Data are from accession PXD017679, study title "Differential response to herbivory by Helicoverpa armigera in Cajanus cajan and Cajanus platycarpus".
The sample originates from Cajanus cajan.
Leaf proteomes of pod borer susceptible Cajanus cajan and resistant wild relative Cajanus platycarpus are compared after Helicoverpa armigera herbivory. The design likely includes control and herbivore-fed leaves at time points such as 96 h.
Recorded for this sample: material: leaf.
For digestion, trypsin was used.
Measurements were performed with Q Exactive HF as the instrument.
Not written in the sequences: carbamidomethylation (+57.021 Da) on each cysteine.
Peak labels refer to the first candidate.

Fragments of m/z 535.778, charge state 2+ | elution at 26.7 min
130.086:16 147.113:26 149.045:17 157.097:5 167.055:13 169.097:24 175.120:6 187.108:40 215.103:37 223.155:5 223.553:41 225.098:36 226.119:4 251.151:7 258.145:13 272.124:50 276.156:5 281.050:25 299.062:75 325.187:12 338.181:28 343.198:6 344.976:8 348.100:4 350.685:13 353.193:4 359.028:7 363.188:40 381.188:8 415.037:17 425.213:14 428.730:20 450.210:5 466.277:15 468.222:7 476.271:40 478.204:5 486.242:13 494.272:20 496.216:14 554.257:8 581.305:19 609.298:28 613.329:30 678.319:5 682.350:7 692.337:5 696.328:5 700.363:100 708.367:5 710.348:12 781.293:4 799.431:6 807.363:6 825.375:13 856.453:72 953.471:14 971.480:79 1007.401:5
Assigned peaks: y1+ at 147.113; y2+ at 276.156; y3+ at 363.188; y4+ at 476.271; y5+ at 613.329; y6+ at 700.363; y6++ at 350.685; y7+ at 799.431; y8+ at 856.453; y8++ at 428.730; y9+ at 971.480; y9++ at 486.242; b2+ at 215.103; b3+ at 272.124; b7+ at 708.367; y1-NH3+ at 130.086; y2-H2O+ at 258.145; y6-H2O+ at 682.350; y9-H2O+ at 953.471; a2+ at 187.108; internal GV at 157.097; internal HL-CO at 223.155; internal SH at 225.098; internal HL at 251.151; internal SHL at 338.181; internal GVSH at 381.188; internal SHLS at 425.213
Best hit: VDGVSHLSEK
Reliability: 99%
Not ruled out: none
PTMs: none; Chemical formula: C45H75N13O17; Share of listed intensity explained: 62%; Bonds covered: 9 of 9; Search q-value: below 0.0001; From protein: phosphoribosylformylglycinamidine synthase (KK1_045178, A0A151QUH5); Protein's organism: Cajanus cajan; Observed mass: 1069.541 Da; Residues whose order the peaks leave open: none